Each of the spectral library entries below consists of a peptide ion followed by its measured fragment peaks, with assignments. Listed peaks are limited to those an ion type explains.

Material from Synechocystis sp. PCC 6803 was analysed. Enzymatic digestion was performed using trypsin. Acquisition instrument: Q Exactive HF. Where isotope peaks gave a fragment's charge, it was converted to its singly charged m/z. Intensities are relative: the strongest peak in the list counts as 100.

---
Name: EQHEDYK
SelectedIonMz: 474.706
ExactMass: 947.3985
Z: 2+
data:
  101.108: 3  # immonium K
  110.071: 42  # immonium H
  129.102: 100  # y(1)-H2O
  130.086: 34  # y(1)-NH3
  136.076: 67  # immonium Y
  147.113: 74  # y(1)
  292.164: 11  # y(2)-H2O
  310.173: 84  # y(2)
  507.183: 3  # b(4)-NH3
  524.209: 4  # b(4)
  621.226: 3  # b(5)-H2O
  622.208: 13  # b(5)-NH3
  639.236: 20  # b(5)
Estimated confidence: 95%

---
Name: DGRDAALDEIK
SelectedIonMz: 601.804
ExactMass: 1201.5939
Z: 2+
data:
  102.055: 10  # immonium E
  129.102: 47  # y(1)-H2O
  130.086: 43  # y(1)-NH3
  147.113: 73  # y(1)
  229.118: 3  # internal LD
  245.077: 6  # internal DE
  260.196: 26  # y(2)
  371.228: 11  # y(3)-H2O
  389.239: 3  # y(3)
  444.183: 4  # b(4)
  504.267: 3  # y(4)
  544.290: 9  # y(10)^2+
  586.257: 7  # b(6)
  699.341: 23  # b(7)
  814.367: 57  # b(8)
  915.415: 9  # a(9)
  943.410: 100  # b(9)
  1028.500: 6  # a(10)
  1030.554: 3  # y(9)
  1056.493: 18  # b(10)
Estimated confidence: 99%

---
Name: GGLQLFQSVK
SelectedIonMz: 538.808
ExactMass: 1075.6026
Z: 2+
data:
  101.071: 21  # immonium Q
  120.081: 25  # immonium F
  129.102: 14  # y(1)-H2O
  130.086: 10  # y(1)-NH3
  147.113: 37  # y(1)
  228.134: 39  # b(3)
  246.181: 11  # y(2)
  333.213: 42  # y(3)
  339.166: 5  # b(4)-NH3
  356.193: 10  # b(4)
  416.238: 8  # y(7)-H2O^2+
  444.244: 10  # y(4)-NH3
  461.272: 24  # y(4)
  608.339: 100  # y(5)
  721.424: 90  # y(6)
  832.455: 38  # y(7)-NH3
  849.483: 44  # y(7)
Estimated confidence: 99%

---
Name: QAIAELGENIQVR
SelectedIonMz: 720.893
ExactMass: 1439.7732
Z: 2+
data:
  101.071: 3  # a(1)
  157.133: 4  # internal AI-CO
  172.108: 15  # a(2)
  173.092: 2  # internal AE-CO
  175.119: 13  # y(1)
  182.092: 14  # b(2)-H2O
  185.128: 4  # internal AI
  200.103: 33  # b(2)
  201.087: 21  # internal AE
  274.186: 3  # y(2)
  295.176: 8  # b(3)-H2O
  296.160: 24  # b(3)-NH3
  313.186: 34  # b(3)
  314.171: 8  # internal IAE
  366.213: 7  # b(4)-H2O
  367.197: 17  # b(4)-NH3
  402.245: 9  # y(3)
  485.270: 2  # a(5)
  495.256: 9  # b(5)-H2O
  496.239: 6  # b(5)-NH3
  513.266: 6  # b(5)
  629.372: 13  # y(5)
  758.414: 10  # y(6)
  798.407: 2  # y(7)-NH3
  815.436: 100  # y(7)
  928.520: 62  # y(8)
  1057.563: 29  # y(9)
  1128.600: 61  # y(10)
  1241.682: 27  # y(11)
Estimated confidence: 99%